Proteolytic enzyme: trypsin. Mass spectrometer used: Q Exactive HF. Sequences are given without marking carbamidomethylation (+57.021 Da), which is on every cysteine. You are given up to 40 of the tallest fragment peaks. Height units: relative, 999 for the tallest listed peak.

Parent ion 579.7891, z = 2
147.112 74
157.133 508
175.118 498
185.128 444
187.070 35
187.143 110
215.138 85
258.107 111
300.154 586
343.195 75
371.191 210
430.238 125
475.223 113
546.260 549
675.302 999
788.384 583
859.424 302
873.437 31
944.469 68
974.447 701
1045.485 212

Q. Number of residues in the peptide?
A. Its length is 11 residues.

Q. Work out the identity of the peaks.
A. 157.13: a2, 175.12: y1, 185.13: b2, 187.07: internal-AD, 258.11: internal-ADA, 300.15: b3, 343.20: a4, 371.19: b4, 475.22: y4, 546.26: y5, 675.30: y6, 788.38: y7, 859.42: y8, 974.45: y9, 1045.49: y10

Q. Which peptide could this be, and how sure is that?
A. LADALEANADR
P(correct): 99%
Other candidates: n/a